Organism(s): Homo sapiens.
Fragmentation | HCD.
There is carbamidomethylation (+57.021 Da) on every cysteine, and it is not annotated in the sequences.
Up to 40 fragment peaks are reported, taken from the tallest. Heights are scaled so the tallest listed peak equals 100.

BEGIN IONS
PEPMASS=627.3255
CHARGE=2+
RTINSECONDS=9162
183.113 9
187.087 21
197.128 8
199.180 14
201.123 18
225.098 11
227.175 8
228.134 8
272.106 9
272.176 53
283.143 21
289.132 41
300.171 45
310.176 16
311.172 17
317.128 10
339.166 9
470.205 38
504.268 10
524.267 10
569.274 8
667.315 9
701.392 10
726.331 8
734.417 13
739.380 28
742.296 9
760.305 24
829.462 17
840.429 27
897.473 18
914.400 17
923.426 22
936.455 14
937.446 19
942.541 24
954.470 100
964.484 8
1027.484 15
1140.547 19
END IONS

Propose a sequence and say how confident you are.
LWNTLGVCKY (99%)

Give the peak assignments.
y2 = 310.176, y3 = 470.205, y4 = 569.274, y6 = 739.380, y7 = 840.429, y8 = 954.470, y9 = 1140.547, b2 = 300.171, y8-H2O = 936.455, y8-NH3 = 937.446, a2 = 272.176, internal CK = 289.132, internal GVC = 317.128

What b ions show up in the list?
b2.